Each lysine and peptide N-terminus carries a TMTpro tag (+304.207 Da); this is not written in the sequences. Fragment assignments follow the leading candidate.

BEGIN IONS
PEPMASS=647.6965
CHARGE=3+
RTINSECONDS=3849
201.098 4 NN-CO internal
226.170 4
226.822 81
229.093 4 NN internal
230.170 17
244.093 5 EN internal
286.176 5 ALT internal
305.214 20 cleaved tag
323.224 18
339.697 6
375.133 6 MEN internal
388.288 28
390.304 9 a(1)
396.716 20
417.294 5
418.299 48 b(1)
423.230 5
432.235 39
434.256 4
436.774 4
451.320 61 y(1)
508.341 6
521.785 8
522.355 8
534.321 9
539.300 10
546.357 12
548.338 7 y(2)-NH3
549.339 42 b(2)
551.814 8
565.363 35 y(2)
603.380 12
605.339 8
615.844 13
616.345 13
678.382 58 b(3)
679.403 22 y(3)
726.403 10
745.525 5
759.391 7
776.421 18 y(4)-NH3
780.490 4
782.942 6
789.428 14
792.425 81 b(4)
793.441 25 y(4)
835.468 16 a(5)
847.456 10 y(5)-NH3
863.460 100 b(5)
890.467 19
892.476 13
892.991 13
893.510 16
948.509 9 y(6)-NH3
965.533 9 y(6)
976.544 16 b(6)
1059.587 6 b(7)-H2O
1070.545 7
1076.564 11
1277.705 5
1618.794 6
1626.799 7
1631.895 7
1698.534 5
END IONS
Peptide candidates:
  IMENALTANNNK | 99%
Modifications: only the fixed ones; Molecular formula: C70[13C]14H143N19[15N]4O26S; Mass error: +1.6 ppm; Intensity explained: 56%; Bond coverage: 10 of 11; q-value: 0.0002; Measured neutral mass: 1940.068 Da

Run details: enzyme=trypsin. Note that the instrument was Orbitrap Fusion Lumos.